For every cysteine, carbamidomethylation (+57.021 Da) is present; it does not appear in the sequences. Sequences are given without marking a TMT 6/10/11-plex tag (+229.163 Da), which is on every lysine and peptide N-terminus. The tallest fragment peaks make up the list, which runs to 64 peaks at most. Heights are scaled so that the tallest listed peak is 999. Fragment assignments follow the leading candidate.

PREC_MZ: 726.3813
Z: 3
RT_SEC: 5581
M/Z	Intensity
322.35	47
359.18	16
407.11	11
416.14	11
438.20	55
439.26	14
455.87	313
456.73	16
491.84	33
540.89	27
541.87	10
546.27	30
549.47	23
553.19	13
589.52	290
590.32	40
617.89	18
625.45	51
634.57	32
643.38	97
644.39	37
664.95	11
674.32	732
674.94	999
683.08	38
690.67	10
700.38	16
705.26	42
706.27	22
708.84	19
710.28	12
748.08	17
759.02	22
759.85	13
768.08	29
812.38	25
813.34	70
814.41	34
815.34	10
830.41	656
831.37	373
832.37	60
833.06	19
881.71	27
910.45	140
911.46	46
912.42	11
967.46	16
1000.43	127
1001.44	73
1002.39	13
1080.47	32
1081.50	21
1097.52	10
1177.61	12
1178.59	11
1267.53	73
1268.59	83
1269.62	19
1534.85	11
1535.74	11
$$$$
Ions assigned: 546.27 -> y3, 643.38 -> y4, 322.35 -> y4++, 813.34 -> y6, 910.45 -> y7, 455.87 -> y7++, 1080.47 -> y9, 1177.61 -> y10, 589.52 -> y10++, 674.32 -> y12++, 881.71 -> y16++, 830.41 -> b6, 1000.43 -> b8, 1097.52 -> b9, 549.47 -> b9++, 1267.53 -> b11, 812.38 -> b6-H2O, 759.02 -> b14-H2O++, 644.39 -> y4 isotope, 814.41 -> y6 isotope, 831.37 -> b6 isotope, 911.46 -> y7 isotope, 1001.44 -> b8 isotope, 1081.50 -> y9 isotope, 1178.59 -> y10 isotope
Proposed peptide: EGPP[Oxidation]GFP[Oxidation]GPP[Oxidation]GPP[Oxidation]GPP[Oxidation]GK, fair, 70%

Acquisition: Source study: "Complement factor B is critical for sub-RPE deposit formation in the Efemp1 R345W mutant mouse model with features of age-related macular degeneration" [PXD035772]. The specimen is from Mus musculus. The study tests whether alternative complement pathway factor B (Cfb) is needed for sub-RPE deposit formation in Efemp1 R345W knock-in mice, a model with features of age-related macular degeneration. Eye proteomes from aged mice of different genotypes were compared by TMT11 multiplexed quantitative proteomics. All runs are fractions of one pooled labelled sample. The proteins had been digested by trypsin. The measurements used Orbitrap Fusion Lumos as the mass spectrometer and CID for fragmentation. Expect fragment mass errors of up to 0.5 m/z.